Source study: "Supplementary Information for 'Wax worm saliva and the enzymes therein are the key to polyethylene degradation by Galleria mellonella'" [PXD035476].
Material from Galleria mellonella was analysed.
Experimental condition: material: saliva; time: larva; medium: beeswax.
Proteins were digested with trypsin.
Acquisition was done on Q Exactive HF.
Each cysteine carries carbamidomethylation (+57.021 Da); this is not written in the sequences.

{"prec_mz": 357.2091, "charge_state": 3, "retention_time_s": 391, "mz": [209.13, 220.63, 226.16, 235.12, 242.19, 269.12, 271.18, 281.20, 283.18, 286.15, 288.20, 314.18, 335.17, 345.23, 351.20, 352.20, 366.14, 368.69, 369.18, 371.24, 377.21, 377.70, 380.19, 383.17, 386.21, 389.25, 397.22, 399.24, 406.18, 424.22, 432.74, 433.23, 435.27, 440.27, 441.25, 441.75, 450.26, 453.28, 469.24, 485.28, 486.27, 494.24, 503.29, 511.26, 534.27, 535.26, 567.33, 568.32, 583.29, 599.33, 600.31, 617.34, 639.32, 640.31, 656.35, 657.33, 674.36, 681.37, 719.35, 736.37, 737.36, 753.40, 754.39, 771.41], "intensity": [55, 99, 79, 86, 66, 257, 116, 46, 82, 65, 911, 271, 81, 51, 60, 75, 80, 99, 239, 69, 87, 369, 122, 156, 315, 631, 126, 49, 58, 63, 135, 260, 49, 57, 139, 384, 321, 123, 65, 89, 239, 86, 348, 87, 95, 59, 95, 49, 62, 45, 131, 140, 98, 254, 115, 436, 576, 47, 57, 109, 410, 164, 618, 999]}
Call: GLKPGNNTIR
Match confidence: 0.99
Not ruled out: -
Modified residues: none
Calculated monoisotopic mass: 1068.6040 Da
Intensity explained: 71%
Neutral mass: 1068.605 Da
Stretches of unproven order: G1-L2, I9-R10
Fragment annotation:
m/z 771.41: y_7
m/z 288.20: y_2
m/z 389.25: y_3
m/z 754.39: y_7-17
m/z 674.36: y_6
m/z 657.33: y_6-17
m/z 441.75: y_8-17^2
m/z 377.70: y_7-17^2
m/z 503.29: y_4
m/z 450.26: y_8^2
m/z 386.21: y_7^2
m/z 269.12: internal PGN
m/z 486.27: y_4-17
m/z 753.40: y_7-18
m/z 383.17: internal PGNN
m/z 617.34: y_5
m/z 441.25: y_8-18^2
m/z 600.31: y_5-17
m/z 397.22: internal KPGN
m/z 453.28: b_5
m/z 271.18: y_2-17
m/z 656.35: y_6-18
m/z 485.28: y_4-18
m/z 377.21: y_7-18^2
m/z 283.18: internal KPG
m/z 226.16: internal KP
m/z 371.24: y_3-18
m/z 242.19: internal LK
m/z 351.20: parent-18^3
m/z 435.27: b_5-18
m/z 681.37: b_7
m/z 281.20: b_3-18
m/z 599.33: y_5-18